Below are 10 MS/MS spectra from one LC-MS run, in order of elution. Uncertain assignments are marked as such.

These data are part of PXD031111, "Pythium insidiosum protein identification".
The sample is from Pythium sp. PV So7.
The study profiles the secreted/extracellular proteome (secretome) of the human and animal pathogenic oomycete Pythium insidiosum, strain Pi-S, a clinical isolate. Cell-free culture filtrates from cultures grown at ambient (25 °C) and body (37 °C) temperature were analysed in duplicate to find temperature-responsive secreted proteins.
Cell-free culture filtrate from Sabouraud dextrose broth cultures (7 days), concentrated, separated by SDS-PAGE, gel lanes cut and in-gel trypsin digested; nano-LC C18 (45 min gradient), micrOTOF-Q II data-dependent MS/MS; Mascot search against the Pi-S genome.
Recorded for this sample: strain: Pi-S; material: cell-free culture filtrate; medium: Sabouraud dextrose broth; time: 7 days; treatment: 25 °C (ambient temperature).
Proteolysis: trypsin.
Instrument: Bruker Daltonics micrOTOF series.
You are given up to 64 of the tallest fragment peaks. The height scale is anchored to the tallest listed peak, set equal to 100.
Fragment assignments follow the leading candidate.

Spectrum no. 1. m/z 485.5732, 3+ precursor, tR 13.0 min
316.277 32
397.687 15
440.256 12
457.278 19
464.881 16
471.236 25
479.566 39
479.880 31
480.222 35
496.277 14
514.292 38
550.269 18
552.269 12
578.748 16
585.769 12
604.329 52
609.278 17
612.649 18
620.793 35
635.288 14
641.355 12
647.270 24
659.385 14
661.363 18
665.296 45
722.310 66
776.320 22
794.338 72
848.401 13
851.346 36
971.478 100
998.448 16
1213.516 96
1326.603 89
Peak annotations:
| m/z | ion |
|---|---|
| 550.269 | y4 |
| 665.296 | y5 +D |
| 794.338 | y6 +E |
| 578.748 | y10++ |
| 635.288 | y11++ +L |
| 514.292 | b5 |
| 661.363 | b6 +F |
| 647.270 | y5-H2O |
| 776.320 | y6-H2O |
| 496.277 | b5-H2O |
| 479.566 | precursor-H2O+++ |
Assignment: (cam)-KLGASFEDDC(cam)KK (confidence 0.60) / K(cam)LGASFEDDC(cam)KK (confidence 0.10) / something unlisted (confidence 0.30)
Same sequence; the site is what is uncertain.

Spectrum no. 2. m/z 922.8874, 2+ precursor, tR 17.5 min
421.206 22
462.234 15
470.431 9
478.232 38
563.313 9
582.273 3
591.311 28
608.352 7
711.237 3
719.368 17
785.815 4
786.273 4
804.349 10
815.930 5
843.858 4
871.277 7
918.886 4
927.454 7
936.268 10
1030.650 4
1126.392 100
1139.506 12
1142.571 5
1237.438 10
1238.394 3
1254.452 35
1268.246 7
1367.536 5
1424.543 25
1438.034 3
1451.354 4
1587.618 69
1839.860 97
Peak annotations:
| m/z | ion |
|---|---|
| 711.237 | y5 |
| 871.277 | y6 +C(cam) |
| 1126.392 | y9 +PSA |
| 1254.452 | y10 +Q |
| 1367.536 | y11 +I |
| 1424.543 | y12 +G |
| 1587.618 | y13 +Y |
| 421.206 | b3 +(cam)-TVY |
| 478.232 | b4 +G |
| 591.311 | b5 +I |
| 719.368 | b6 +Q |
| 1237.438 | y10-NH3 |
| 563.313 | a5 |
| 462.234 | internal YGIQ |
Assignment: (cam)-TVYGIQPSAC(cam)C(cam)DEC(cam)K (confidence 0.75) / something unlisted (confidence 0.25)

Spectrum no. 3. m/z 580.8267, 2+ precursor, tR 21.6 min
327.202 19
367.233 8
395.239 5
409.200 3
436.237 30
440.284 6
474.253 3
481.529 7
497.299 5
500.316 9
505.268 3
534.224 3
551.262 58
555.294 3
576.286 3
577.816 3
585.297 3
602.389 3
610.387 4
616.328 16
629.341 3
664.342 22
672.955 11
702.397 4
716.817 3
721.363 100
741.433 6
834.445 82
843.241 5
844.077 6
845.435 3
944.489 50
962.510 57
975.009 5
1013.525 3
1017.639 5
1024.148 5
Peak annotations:
| m/z | ion |
|---|---|
| 436.237 | y4 |
| 551.262 | y5 +N(deam) |
| 664.342 | y6 +I |
| 721.363 | y7 +G |
| 834.445 | y8 +I |
| 962.510 | y9 +Q |
| 327.202 | b3 +VVQ |
| 440.284 | b4 +I |
| 497.299 | b5 +G |
| 610.387 | b6 +I |
| 534.224 | y5-NH3 |
Assignment: VVQIGIN(deam)GFGR (confidence 0.98)

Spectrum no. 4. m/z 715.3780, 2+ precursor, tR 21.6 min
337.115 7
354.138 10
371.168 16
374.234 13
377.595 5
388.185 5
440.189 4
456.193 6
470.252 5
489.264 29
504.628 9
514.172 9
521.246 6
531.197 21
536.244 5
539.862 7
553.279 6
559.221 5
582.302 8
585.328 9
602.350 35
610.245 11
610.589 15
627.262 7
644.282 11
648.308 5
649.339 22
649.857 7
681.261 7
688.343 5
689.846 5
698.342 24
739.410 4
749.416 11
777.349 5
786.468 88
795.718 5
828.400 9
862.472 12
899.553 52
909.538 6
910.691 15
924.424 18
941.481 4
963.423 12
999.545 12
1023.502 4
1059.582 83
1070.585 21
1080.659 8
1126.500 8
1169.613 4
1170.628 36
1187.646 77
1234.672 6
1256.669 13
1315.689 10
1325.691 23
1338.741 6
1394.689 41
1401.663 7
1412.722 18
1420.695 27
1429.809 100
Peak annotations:
| m/z | ion |
|---|---|
| 489.264 | y4 |
| 602.350 | y5 +L |
| 786.468 | y7 +AL |
| 899.553 | y8 +L |
| 1059.582 | y9 +C(cam) |
| 1187.646 | y10 +Q |
| 1315.689 | y11 +Q |
| 371.168 | b3 +NQQ |
| 531.197 | b4 +C(cam) |
| 644.282 | b5 +L |
| 828.400 | b7 +AL |
| 941.481 | b8 +L |
| 585.328 | y5-NH3 |
| 1170.628 | y10-NH3 |
| 649.339 | y11-H2O++ |
| 354.138 | b3-NH3 |
| 514.172 | b4-NH3 |
| 627.262 | b5-NH3 |
Assignment: NQQC(cam)LALLD(cam)AVK (confidence 0.35) / NQQC(cam)LALLDAVK(cam) (confidence 0.20) / something unlisted (confidence 0.45)
Same sequence; the site is what is uncertain.

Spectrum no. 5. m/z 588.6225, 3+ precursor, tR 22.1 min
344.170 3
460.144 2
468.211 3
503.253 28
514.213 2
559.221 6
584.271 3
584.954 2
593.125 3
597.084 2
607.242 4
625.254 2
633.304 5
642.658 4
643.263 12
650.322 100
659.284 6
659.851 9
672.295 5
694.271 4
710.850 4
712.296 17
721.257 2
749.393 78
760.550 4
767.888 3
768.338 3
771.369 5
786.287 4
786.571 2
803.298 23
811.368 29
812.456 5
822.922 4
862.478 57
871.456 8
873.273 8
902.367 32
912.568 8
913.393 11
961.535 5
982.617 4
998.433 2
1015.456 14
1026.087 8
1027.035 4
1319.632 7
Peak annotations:
| m/z | ion |
|---|---|
| 503.253 | y4 |
| 650.322 | y5 +F |
| 749.393 | y6 +V |
| 862.478 | y7 +L |
| 961.535 | y8 +V |
| 710.850 | y12++ |
| 643.263 | b6 |
| 803.298 | b7 +C(cam) |
| 902.367 | b8 +V |
| 1015.456 | b9 +L |
| 633.304 | y5-NH3 |
| 625.254 | b6-H2O |
| 786.287 | b7-NH3 |
| 998.433 | b9-NH3 |
| 559.221 | internal PSDC(cam)V |
Assignment: (cam)-ATNPSDC(cam)VLVFNDVR (confidence 0.70) / something unlisted (confidence 0.30)

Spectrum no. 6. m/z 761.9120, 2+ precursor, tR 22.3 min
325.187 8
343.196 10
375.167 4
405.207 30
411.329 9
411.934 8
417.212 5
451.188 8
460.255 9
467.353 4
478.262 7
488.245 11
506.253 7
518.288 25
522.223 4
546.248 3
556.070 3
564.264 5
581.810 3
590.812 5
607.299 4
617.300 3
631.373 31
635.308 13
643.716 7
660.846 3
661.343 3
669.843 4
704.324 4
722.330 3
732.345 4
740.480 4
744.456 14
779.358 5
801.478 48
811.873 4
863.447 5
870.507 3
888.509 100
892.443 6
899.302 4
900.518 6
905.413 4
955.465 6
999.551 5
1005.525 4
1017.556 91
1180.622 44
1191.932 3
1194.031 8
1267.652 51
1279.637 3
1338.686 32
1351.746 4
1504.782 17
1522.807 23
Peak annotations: -
Assignment: no peptide assigned

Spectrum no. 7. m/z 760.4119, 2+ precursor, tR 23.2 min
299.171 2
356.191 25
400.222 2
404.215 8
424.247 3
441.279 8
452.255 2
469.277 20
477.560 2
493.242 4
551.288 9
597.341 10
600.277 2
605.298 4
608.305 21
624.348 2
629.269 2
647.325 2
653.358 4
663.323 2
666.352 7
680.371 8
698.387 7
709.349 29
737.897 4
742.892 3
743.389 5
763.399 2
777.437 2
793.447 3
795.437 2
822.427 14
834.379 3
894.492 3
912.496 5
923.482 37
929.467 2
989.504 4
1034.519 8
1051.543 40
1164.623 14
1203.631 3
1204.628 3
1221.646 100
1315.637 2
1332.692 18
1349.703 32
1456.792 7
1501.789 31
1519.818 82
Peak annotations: -
Assignment: no reliable match

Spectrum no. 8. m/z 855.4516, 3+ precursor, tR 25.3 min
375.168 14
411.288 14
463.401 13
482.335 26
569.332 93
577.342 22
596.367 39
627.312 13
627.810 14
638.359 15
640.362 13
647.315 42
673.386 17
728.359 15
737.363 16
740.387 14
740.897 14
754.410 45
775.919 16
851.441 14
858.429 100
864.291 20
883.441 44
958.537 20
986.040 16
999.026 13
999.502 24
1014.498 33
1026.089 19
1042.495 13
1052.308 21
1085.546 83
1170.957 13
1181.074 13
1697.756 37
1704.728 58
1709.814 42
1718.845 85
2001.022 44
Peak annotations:
| m/z | ion |
|---|---|
| 569.332 | y5 |
| 640.362 | y6 +A |
| 754.410 | y7 +N |
| 883.441 | y8 +E |
| 1014.498 | y9 +M |
| 1085.546 | y10 +A |
| 411.288 | b4 |
| 482.335 | b5 +A |
| 596.367 | b6 +N |
Assignment: VLVVANPANTNC(cam)LIAMENAPSIPR (confidence 0.90)

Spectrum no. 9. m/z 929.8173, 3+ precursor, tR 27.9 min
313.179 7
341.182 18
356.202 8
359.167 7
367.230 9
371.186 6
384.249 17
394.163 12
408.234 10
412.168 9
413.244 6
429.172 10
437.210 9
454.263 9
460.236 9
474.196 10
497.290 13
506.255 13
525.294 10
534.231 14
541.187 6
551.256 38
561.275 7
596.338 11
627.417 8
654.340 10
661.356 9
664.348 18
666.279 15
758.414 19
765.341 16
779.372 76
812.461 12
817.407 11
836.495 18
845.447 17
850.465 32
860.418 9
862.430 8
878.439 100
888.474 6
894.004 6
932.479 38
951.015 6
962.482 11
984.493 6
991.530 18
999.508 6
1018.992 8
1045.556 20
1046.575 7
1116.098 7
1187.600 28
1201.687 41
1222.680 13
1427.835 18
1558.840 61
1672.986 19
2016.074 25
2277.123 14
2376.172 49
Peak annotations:
| m/z | ion |
|---|---|
| 932.479 | y7 |
| 371.186 | b4 |
| 779.372 | b15++ |
| 664.348 | y11-NH3++ |
| 836.495 | b8-H2O |
Assignment: AADLLEKIEDGLSSDLLAFEAKYFK picked at isotope +1 (confidence 0.60) / something unlisted (confidence 0.40)

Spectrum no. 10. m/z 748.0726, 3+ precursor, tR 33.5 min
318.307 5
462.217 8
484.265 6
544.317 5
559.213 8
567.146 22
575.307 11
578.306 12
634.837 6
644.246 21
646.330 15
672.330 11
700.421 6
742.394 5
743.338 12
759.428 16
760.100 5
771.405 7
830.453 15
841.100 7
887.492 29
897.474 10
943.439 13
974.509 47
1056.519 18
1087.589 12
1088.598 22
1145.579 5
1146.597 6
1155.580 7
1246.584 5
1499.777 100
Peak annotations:
| m/z | ion |
|---|---|
| 759.428 | y6 |
| 887.492 | y7 +Q |
| 974.509 | y8 +S |
| 1087.589 | y9 +I |
| 544.317 | y9++ |
| 1155.580 | b11 |
| 578.306 | b11++ |
| 634.837 | b12++ +I |
| 742.394 | b14++ +SQ |
| 771.405 | y13-NH3++ |
| 897.474 | b17-H2O++ |
Assignment: LVTLAGEEARDISQLTNLE(me)R (confidence 0.35) / something unlisted (confidence 0.65)